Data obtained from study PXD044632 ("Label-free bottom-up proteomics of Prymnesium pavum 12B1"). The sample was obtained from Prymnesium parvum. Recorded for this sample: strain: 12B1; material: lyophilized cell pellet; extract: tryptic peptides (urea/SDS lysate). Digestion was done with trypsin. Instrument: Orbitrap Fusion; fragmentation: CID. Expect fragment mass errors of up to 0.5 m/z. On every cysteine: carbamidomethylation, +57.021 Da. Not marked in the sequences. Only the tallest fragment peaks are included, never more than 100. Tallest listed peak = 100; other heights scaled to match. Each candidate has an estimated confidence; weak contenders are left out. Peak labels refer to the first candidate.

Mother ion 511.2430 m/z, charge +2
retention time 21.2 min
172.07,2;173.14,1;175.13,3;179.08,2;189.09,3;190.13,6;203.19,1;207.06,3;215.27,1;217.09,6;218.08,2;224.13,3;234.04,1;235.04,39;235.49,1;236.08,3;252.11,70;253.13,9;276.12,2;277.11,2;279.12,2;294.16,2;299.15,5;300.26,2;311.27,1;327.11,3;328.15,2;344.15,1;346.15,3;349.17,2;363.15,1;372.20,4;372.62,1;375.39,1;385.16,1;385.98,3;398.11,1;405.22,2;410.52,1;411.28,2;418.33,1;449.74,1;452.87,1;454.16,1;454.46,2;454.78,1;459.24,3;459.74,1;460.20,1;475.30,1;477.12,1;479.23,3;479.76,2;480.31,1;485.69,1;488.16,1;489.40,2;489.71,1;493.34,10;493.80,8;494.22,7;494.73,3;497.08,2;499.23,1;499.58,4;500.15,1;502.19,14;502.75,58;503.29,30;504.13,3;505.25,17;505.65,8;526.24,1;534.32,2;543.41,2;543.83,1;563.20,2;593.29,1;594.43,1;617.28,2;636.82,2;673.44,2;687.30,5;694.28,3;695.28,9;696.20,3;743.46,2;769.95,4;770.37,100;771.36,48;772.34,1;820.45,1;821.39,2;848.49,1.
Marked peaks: 175.13 y1; 673.44 y5; 770.37 y6; 252.11 b2; 346.15 y3-NH3; 235.04 b2-NH3; 479.23 b4-NH3; 224.13 a2; 502.19 precursor-H2O++; 771.36 y6 isotope
Call: NHPFYTSR, 95%
Chemical formula: C46H64N14O13
Monoisotopic mass: 1020.4777 Da
Error: -6.1 ppm
Explained intensity: 48%
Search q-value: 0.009
Protein match: cGMP-dependent protein kinase (AB1Y20_003883, A0AB34J666)
Location: 892-899
Organism: Prymnesium parvum
Observed mass: 1020.471 Da